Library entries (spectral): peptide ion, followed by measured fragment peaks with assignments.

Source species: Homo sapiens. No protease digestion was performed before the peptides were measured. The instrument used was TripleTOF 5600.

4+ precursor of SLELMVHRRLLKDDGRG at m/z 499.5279
102.053; 1 = imm E
110.070; 3 = imm H
116.068; 1
129.100; 6
136.071; 1
157.132; 4
159.109; 1
173.125; 38 = a2+
183.110; 1 = b2-H2O+
185.132; 2
197.123; 2
201.118; 10 = b2+
215.137; 10 = internal LE-CO
229.163; 1
230.113; 1
231.122; 1
239.151; 1
243.132; 5 = internal LE
289.159; 16 = y3+
330.163; 2 = b3+
337.188; 1
393.204; 1
401.264; 1
404.168; 1
404.190; 8 = y4+
404.205; 2
429.211; 2
461.751; 2
463.265; 2
518.299; 2 = y13+++
553.352; 2
555.976; 7
555.986; 6 = y14+++
571.242; 2
571.254; 4
571.264; 2
571.274; 2
577.351; 2
587.321; 4
593.324; 7
593.339; 2 = y10++
595.405; 2
599.004; 36 = y15+++
599.358; 4
599.371; 3
601.297; 1
636.282; 2
636.690; 5 = y16+++
637.033; 2 = y16+++ M+1
638.884; 1
647.321; 3 = y6+
651.353; 1
682.315; 1
696.401; 4
700.287; 5
700.305; 8
700.324; 3
702.910; 2 = y12-NH3++
745.419; 1
749.377; 2
749.408; 3
753.900; 2
756.429; 2
759.443; 1
760.389; 1 = y7+
783.422; 1
810.467; 1
813.362; 3
813.377; 6
813.388; 5
813.400; 5
816.465; 1
833.465; 1 = y14++
873.479; 1 = y8+
880.487; 1
997.498; 18
997.518; 14
997.556; 10
1017.587; 1
1117.326; 1
1131.639; 1
1305.700; 2 = y11-NH3+
1506.832; 7
1506.869; 4
1535.790; 4
1535.839; 1 = y13-NH3+
1535.879; 2
1552.839; 5 = y13+
1665.985; 7
1776.946; 10 = y15-H2O+
1794.960; 93 = y15+
1907.009; 5
1993.203; 9
1993.781; 6
1993.836; 7
1994.094; 100
Estimated confidence: confident